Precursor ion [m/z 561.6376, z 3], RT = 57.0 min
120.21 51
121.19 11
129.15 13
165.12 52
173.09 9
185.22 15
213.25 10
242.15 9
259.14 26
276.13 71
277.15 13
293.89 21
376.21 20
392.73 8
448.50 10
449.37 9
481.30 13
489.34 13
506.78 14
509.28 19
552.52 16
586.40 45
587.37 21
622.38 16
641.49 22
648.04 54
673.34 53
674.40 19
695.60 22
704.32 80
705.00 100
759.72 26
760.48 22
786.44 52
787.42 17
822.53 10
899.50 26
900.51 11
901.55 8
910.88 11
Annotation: 120.21 -> immonium F; 259.14 -> b(2)-NH3; 276.13 -> b(2); 293.89 -> y(6) 2+; 376.21 -> y(4); 392.73 -> b(7) 2+; 489.34 -> y(5); 586.40 -> y(6); 587.37 -> y(6) iso1; 648.04 -> y(13) 2+; 673.34 -> y(7); 674.40 -> y(7) iso1; 704.32 -> y(14) 2+; 786.44 -> y(8); 787.42 -> y(8) iso1; 899.50 -> y(9); 900.51 -> y(9) iso1
Call: FQLSNGHLLSPLGSGR
Match confidence: high, 99%
Could also be: none found
Mods: none
Theoretical neutral mass: 1681.8900 Da
Explained intensity: 57%
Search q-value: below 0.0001
Source protein: Netrin receptor UNC5A (Unc5a, Q8K1S4)
Protein positions: 448-463
Measured neutral mass: 1681.891 Da

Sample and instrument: Sample origin: Mus musculus. Recorded for this sample: strain: Swiss; material: brain synaptic membrane fraction; time: postnatal day 15. Digestion of the proteins employed trypsin. Setup: Orbitrap Fusion, HCD. Fragment tolerance: 0.5 m/z.